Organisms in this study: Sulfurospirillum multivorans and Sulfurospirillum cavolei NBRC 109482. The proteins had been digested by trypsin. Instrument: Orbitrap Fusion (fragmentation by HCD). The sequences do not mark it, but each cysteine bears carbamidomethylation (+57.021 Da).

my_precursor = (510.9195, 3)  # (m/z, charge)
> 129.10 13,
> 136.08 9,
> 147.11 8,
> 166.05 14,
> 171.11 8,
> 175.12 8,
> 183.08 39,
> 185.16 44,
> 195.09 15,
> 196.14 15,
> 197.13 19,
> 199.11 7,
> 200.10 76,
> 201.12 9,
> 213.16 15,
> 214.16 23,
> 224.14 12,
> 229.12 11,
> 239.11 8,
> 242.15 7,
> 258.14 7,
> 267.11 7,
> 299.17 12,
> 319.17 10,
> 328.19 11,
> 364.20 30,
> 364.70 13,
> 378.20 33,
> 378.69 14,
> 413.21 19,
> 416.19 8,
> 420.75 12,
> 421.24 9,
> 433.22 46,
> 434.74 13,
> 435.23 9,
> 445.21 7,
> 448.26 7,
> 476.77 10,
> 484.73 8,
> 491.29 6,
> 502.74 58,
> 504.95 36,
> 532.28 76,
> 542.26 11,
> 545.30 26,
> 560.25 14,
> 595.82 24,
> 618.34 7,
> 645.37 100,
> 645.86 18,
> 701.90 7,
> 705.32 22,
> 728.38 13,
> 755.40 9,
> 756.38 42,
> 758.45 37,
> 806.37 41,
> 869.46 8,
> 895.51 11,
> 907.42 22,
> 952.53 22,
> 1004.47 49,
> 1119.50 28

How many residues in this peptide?
The peptide has 13 residues.

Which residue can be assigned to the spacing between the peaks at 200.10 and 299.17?
Difference 99.07, in line with valine (V) (residue mass 99.07).

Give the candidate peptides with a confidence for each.
AQVIDPTTYEHEK
Conf.: 99%

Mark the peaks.
129.10 y1-H2O | 136.08 immonium Y | 147.11 y1 | 183.08 b2-NH3 | 200.10 b2 | 258.14 y2-H2O | 299.17 b3 | 328.19 internal-VID | 413.21 y3 | 445.21 y7-H2O++ | 502.74 y8++ | 542.26 y4 | 560.25 y9++ | 705.32 y5 | 806.37 y6 | 907.42 y7 | 1004.47 y8 | 1119.50 y9
Probably mixed in: QLVTHGHILVNGSR (3+), giving 175.12 y1 | 242.15 b2 | 319.17 y3 | 433.22 y4 | 532.28 y5 | 645.37 y6 | 758.45 y7 | 895.51 y8 | 952.53 y9